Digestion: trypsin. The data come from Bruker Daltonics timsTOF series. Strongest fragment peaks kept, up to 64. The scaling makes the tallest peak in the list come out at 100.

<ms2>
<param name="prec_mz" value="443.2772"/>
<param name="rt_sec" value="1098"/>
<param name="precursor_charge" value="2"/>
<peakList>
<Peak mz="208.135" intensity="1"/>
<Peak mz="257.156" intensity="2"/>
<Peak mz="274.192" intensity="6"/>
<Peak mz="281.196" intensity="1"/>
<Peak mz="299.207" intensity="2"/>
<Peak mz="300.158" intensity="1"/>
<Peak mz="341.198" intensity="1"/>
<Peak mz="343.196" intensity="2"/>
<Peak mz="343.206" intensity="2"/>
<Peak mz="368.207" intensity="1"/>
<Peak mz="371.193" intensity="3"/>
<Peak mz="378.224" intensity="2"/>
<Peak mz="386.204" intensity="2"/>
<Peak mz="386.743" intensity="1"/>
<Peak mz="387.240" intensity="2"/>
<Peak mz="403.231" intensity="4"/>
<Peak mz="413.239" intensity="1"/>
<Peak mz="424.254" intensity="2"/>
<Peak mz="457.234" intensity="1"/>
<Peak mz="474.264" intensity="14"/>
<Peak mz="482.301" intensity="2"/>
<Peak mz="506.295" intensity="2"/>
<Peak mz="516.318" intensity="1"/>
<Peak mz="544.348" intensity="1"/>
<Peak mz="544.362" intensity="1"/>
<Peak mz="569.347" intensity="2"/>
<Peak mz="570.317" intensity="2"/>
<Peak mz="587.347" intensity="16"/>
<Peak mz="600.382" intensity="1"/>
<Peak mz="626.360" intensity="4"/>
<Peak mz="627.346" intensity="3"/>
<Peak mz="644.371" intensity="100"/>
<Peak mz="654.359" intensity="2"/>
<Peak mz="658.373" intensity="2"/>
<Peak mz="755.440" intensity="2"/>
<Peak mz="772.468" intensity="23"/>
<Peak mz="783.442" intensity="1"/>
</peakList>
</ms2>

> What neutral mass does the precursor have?
Take the m/z, subtract 1.00728, multiply what remains by 2, and you get 884.540 Da.

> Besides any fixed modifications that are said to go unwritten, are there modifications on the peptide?
No, nothing to report.

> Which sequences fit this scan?
1) LKGLAEVR (firm, 99%)

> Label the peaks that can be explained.
y2-NH3: 257.156
y2: 274.192
b3-H2O: 281.196
b3: 299.207
int AEV: 300.158
int GLAE: 371.193
y7-NH3++: 378.224
y3-NH3: 386.204
y7++: 386.743
y3: 403.231
int LAEV: 413.239
y4-NH3: 457.234
y4: 474.264
y5-H2O: 569.347
y5-NH3: 570.317
y5: 587.347
y6-H2O: 626.360
y6-NH3: 627.346
y6: 644.371
y7-NH3: 755.440
y7: 772.468

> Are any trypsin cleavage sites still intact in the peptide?
1 missed: after K2.

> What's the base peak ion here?
The ion observed at m/z 644.371 is y6. It represents the last 6 residues (GLAEVR), charge 1+.

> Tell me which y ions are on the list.
y2, y3, y4, y5, y6 and y7.